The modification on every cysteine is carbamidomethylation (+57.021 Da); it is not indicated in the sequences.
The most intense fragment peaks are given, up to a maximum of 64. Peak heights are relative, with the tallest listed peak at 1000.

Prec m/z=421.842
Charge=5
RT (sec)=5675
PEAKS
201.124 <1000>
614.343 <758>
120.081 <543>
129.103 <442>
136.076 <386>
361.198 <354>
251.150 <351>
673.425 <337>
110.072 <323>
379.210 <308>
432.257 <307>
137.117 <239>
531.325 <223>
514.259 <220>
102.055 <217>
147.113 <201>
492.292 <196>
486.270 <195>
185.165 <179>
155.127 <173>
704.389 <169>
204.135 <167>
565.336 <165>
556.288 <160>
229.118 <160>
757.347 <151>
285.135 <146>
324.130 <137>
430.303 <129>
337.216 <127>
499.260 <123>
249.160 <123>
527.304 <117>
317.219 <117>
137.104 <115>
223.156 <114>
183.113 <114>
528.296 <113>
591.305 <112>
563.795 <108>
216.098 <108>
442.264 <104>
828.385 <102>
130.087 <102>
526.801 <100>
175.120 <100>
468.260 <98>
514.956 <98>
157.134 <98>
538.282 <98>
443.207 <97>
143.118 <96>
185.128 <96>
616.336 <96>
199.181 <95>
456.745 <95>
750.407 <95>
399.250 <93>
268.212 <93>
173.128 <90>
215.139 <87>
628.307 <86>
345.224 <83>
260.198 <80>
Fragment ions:
102.055  imm E
110.072  imm H
129.103  y1-H2O
130.087  y1-NH3
147.113  y1
204.135  y2
223.156  a2
251.150  b2
317.219  y3
337.216  y6²⁺
361.198  b3-H2O
379.210  b3
430.303  y4
492.292  b4
499.260  internal IRND
514.956  y13³⁺
673.425  y6
Proposed peptide: HLQLAIRNDEELN(+0.98)KLLGK (confidence 98%)
Mods: deamidation on N13
Chemical formula: C92H157N27O29
Intensity explained: 31%
Observed mass: 2104.174 Da

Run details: organism=Homo sapiens. The enzyme used for digestion was trypsin. Peptides were fragmented with HCD.